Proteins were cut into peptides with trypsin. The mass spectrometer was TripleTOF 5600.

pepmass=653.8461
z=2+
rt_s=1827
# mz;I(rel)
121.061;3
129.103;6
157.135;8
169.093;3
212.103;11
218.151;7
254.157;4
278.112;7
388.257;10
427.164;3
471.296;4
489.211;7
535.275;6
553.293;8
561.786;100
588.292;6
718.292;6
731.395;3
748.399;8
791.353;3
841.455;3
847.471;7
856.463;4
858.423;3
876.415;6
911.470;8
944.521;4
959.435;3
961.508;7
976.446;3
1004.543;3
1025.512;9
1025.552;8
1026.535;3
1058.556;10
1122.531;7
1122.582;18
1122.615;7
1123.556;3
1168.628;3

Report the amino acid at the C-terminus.
Lysine, written K.

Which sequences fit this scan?
1. AIPNYNVM[Oxidation]GLAK | 0.99

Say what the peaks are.
y2	218.151
y4	388.257
y7	748.399
y8	911.470
y9	1025.512
y10++	561.786
y1-H2O	129.103
y5-CH4SO	471.296
y8-CH4SO	847.471
y9-CH4SO	961.508
b9-NH3	959.435
b10-CH4SO	1025.552
a2	157.135
internal PN	212.103
internal NY	278.112
internal PNYN	489.211

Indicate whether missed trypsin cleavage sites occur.
None.